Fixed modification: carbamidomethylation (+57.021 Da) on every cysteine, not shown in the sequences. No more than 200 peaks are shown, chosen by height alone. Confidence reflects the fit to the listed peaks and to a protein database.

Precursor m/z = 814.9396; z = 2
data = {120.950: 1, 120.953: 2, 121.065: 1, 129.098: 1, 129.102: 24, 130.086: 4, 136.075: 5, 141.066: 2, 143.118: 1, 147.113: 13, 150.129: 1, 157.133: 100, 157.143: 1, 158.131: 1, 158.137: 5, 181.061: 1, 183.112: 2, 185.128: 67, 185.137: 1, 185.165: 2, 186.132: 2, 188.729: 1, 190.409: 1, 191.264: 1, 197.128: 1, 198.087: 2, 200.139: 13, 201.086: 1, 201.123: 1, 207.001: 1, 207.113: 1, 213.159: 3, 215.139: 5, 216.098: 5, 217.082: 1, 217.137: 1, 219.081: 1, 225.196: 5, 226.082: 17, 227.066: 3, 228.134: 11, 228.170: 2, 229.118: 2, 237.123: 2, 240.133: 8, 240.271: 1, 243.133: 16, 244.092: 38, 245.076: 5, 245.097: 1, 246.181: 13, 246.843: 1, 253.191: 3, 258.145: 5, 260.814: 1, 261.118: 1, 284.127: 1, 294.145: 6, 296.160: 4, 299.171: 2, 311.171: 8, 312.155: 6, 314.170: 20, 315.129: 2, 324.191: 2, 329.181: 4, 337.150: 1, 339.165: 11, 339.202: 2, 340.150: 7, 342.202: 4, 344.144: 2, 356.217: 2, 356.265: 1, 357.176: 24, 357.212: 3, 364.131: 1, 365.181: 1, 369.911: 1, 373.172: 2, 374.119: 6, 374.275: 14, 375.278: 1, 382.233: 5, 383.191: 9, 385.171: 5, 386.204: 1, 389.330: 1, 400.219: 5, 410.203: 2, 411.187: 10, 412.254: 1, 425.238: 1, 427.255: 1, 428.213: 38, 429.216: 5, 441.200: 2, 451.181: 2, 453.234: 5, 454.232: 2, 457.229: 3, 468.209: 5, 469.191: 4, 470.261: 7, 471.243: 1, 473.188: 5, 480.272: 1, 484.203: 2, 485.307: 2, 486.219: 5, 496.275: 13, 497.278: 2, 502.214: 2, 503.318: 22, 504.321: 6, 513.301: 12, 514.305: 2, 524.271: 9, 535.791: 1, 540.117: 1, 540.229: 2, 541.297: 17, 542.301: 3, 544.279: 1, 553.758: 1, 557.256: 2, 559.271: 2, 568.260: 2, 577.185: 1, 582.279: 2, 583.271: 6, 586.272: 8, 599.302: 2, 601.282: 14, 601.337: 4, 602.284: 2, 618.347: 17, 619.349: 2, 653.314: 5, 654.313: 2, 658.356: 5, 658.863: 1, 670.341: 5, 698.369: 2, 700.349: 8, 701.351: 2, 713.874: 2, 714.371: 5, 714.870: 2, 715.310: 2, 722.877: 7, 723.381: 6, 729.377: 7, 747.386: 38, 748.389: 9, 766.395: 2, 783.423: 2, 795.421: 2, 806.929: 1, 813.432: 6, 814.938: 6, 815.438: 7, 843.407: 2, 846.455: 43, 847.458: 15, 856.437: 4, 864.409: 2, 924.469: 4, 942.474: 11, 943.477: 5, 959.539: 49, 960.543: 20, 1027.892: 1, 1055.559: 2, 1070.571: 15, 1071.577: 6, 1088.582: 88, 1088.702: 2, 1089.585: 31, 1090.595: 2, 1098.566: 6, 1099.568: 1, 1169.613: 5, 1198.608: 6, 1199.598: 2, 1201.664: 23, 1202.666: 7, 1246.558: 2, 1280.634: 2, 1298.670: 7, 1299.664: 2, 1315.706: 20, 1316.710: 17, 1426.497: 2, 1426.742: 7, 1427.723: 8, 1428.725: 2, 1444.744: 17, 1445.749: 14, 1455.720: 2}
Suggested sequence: AIENIELVEDEKVK
Confidence: 0.99
Modified residues: none | Elemental formula: C71H121N17O26 | Monoisotopic mass: 1627.8669 Da | Precursor mass error: -1.4 ppm | Matched intensity: 81% | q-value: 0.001 | Protein match: Pyruvate flavodoxin/ferredoxin oxidoreductase domain protein (Cthe_2392, A3DI15) | Organism: Acetivibrio thermocellus | Peptide ends: one end was not made by the enzyme | Order not fixed by the main ion series: A1-I2
What each peak is:
ion	m/z
y1-H2O	129.102
y1-NH3	130.086
y1	147.113
a2	157.133
a2 M+1	158.137
b2	185.128
LV-CO internal	185.165
b2 M+1	186.132
NI-CO internal	200.139
VE-CO internal	201.123
LV internal	213.159
IE-CO internal	215.139
EN-CO internal	216.098
ED-CO internal	217.082
EN-H2O internal	226.082
ED-H2O internal	227.066
NI internal	228.134
y2-H2O	228.170
VE internal	229.118
EK-H2O internal	240.133
IE internal	243.133
EN internal	244.092
ED internal	245.076
EN internal M+1	245.097
y2	246.181
EK internal	258.145
b3-H2O	296.160
b3	314.170
ELV-H2O internal	324.191
IEN-H2O internal	339.165
EKV-H2O internal	339.202
ELV internal	342.202
VED internal	344.144
IEL internal	356.217
y3-H2O	356.265
IEN internal	357.176
EKV internal	357.212
DEK internal	373.172
EDE internal	374.119
y3	374.275
y3 M+1	375.278
a4	400.219
b4-H2O	410.203
b4-NH3	411.187
b4	428.213
b4 M+1	429.216
LVED internal	457.229
IENI internal	470.261
ELVE internal	471.243
VEDE internal	473.188
y8++	480.272
y4-H2O	485.307
ENIE internal	486.219
EDEK internal	502.214
y4	503.318
y4 M+1	504.321
a5	513.301
a5 M+1	514.305
b5-NH3	524.271
y9-H2O++	535.791
b5	541.297
b5 M+1	542.301
y10++	601.337
y5	618.347
y5 M+1	619.349
b6-NH3	653.314
b6-NH3 M+1	654.313
y11++	658.356
y11++ M+1	658.863
b6	670.341
y12-H2O++	713.874
y12-NH3++	714.371
y12-NH3++ M+1	714.870
y12++	722.877
y12++ M+1	723.381
y6-H2O	729.377
y6	747.386
y6 M+1	748.389
b7-NH3	766.395
b7	783.423
precursor++	814.938
precursor++ M+1	815.438
y7	846.455
y7 M+1	847.458
y8	959.539
y8 M+1	960.543
y9-H2O	1070.571
y9-H2O M+1	1071.577
y9	1088.582
y9 M+1	1089.585
y9 M+2	1090.595
y10	1201.664
y10 M+1	1202.666
y11-NH3	1298.670
y11-NH3 M+1	1299.664
y11	1315.706
y11 M+1	1316.710
y12-H2O	1426.742
y12-NH3	1427.723
y12-NH3 M+1	1428.725
y12	1444.744
y12 M+1	1445.749

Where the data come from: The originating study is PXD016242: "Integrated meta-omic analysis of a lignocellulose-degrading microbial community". Recorded for this sample: organism: SEM1b microbial consortium (Ruminiclostridium thermocellum, Coprothermobacter proteolyticus, Methanothermobacter thermautotrophicus and others); material: cells from culture; medium: spruce cellulose medium; time: 18 h. The digesting enzyme was trypsin. Instrument: Q Exactive; fragmentation: HCD.